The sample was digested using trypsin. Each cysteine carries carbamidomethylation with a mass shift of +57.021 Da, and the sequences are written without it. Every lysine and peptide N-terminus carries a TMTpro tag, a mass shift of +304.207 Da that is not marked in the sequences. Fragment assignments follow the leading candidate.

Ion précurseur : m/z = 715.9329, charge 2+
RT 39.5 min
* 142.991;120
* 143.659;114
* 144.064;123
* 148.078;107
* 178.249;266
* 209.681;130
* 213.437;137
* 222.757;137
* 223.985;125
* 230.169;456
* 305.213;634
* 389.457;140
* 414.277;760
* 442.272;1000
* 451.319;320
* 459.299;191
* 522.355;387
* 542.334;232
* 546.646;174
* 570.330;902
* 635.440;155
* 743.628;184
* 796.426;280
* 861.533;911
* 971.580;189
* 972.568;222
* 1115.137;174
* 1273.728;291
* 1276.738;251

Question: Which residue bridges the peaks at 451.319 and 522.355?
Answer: The observed gap, 71.036, agrees with the residue mass of alanine (A), 71.037.

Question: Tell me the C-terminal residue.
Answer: Lysine [K].

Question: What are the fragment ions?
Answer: y1 (451.32), y2 (522.36), y3 (635.44), y5 (861.53), b1 (442.27), b2 (570.33), b4 (796.43), y6-H2O (971.58), y6-NH3 (972.57), a1 (414.28), a2 (542.33), tag ion (305.21)

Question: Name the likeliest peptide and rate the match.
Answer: {"HQPELAK": 0.98}

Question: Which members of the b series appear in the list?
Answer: b1, b2 and b4.

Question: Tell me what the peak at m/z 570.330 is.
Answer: That's b2 at m/z 570.330, in other words the first 2 residues (HQ), charge 1+.

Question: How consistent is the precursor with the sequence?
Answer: The calculated value is m/z 715.9342, and the resulting error is -1.8 ppm.

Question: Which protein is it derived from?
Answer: Xylosyltransferase 1 (XYLT1, Q86Y38), residues 177 to 183.